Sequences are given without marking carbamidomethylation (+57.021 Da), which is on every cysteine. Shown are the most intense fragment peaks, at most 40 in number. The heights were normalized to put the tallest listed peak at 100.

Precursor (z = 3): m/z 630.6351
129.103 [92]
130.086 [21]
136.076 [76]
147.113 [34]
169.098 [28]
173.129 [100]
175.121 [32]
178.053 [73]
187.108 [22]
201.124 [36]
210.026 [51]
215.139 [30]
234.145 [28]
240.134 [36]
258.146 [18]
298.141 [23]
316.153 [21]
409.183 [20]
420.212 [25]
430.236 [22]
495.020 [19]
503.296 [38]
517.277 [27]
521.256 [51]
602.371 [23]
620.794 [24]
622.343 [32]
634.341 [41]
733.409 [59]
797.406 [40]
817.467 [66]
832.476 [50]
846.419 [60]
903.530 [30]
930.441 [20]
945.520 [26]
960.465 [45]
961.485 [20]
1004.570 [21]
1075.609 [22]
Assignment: MKEGQNEIYYITGESK (0.99)
PTMs: none | Error: -2.2 ppm | Bonds covered: 8 of 15 | Source protein: Heat shock cognate 90 kDa protein (hspD, P54651) | Protein positions: 452-467 | Protein's organism: Dictyostelium discoideum | Residues the ladder does not order: M1-E7, G13-E14
Ion assignments:
mz,ion
147.113,y1
234.145,y2
420.212,y4
521.256,y5
634.341,y6
797.406,y7
960.465,y8
409.183,b7 2+
930.441,b8
129.103,y1-H2O
130.086,y1-NH3
136.076,Y immonium
Probable co-eluting peptide: VSATAVTDSVALK, charge 2, m/z 631.35; its peaks: b2 187.108, b3 258.146, y7 733.409, y8 832.476, y10 1004.570, y11 1075.609

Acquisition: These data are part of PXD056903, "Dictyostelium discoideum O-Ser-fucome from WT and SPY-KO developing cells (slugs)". Taxonomy: Dictyostelium discoideum. Recorded for this sample: strain: AX3; genotype: wild type; treatment: immunoprecipitation with anti-O-Ser-fucose antibody; extract: anti-FOS immunoprecipitate. The proteins underwent trypsin digestion. Measured on Q Exactive Plus (HCD).